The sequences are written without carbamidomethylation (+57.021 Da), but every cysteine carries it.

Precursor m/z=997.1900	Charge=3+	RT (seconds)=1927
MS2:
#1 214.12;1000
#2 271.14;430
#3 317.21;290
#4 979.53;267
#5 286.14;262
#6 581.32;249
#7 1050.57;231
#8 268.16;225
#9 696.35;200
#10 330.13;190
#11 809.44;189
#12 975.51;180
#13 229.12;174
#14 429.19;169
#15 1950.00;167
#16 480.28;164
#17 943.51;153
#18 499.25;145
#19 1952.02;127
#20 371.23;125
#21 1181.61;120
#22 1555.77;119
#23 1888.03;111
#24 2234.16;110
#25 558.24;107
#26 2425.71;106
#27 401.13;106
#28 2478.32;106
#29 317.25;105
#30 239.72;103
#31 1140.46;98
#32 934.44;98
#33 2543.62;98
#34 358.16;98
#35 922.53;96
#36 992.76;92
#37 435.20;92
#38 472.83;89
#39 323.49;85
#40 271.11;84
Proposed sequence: NVGLDIEAEVPAVKDM[Oxidation]LEAGILDTYLGK
Probability: 90%
Molecular formula: C132H217N31O45S | Calculated mass: 2988.5366 Da | Share of listed intensity explained: 70% | Cleavages seen: 12 of 27 | Source protein: T-complex protein 1 subunit theta (CCT8, P50990) | Protein positions: 477-504 | Observed mass: 2988.548 Da
Annotated peaks:
ion	m/z
b2	214.12
b3	271.14
y3	317.21
y9	979.53
int(GLD)	286.14
y5	581.32
y10	1050.57
int(VPA)	268.16
y6	696.35
int(EAE)	330.13
y7	809.44
y18++	975.51
int(LD)	229.12
int(DIEA)	429.19
y18	1950.00
y4	480.28
y18-CH4SO++	943.51
b5	499.25
int(DIE)	358.16
y8	922.53

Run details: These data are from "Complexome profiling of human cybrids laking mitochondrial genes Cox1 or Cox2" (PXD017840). The sample under study is from Homo sapiens. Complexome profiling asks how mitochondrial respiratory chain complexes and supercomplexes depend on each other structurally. Digested with trypsin. Instrument: Q Exactive, HCD.